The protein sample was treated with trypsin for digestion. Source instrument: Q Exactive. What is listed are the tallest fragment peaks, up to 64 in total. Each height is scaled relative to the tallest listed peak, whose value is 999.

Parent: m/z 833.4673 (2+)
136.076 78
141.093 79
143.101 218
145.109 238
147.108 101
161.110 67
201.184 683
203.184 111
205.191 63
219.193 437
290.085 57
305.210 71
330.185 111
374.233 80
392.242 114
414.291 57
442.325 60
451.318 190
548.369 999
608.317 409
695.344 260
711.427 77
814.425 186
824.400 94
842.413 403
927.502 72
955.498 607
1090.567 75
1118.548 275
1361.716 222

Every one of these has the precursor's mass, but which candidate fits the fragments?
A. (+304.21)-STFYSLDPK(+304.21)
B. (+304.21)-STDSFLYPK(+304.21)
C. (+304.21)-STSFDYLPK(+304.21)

Selected: B, (+304.21)-STDSFLYPK(+304.21).

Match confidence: 99%
Explained peaks: 136.076 (immonium Y) | 305.210 (tag ion) | 392.242 (b1) | 451.318 (y1) | 548.369 (y2) | 608.317 (b3) | 695.344 (b4) | 711.427 (y3) | 824.400 (b5-H2O) | 842.413 (b5) | 927.502 (a6) | 955.498 (b6) | 1090.567 (a7) | 1118.548 (b7)